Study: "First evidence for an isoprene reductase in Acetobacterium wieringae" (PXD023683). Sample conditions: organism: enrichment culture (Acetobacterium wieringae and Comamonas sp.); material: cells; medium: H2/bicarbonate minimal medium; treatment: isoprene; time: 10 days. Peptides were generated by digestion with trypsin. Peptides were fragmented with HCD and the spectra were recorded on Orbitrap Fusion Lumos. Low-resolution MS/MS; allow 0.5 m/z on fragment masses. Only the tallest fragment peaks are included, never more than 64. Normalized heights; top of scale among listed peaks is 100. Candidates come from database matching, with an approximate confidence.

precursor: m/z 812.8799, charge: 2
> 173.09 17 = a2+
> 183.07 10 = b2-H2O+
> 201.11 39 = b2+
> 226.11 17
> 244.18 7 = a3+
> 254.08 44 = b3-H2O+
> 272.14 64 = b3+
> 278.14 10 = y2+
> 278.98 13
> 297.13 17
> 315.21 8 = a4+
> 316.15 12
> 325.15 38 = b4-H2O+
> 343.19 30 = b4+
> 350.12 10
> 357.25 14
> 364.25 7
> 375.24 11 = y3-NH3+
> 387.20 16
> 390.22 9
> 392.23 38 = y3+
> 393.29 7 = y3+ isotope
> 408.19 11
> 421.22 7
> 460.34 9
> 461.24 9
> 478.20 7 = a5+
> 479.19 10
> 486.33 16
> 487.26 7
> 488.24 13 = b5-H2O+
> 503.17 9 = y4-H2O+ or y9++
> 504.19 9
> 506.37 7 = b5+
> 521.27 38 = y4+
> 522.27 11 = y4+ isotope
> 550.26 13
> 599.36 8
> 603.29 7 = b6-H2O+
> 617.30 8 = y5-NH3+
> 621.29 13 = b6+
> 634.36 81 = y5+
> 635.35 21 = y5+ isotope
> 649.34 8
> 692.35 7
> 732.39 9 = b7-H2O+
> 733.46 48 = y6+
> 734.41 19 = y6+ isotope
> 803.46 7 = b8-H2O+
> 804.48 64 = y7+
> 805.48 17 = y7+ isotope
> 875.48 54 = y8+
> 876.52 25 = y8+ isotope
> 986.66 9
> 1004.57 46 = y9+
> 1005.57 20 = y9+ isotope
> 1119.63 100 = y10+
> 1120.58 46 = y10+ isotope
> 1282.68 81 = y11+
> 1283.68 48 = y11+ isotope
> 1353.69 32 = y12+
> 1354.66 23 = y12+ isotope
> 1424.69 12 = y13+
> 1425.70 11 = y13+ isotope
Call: EAAAYDEAAVLENMK (99%)
Modified residues: none; Calculated monoisotopic mass: 1623.7450 Da; Bond coverage: 12 of 14; Measured neutral mass: 1623.745 Da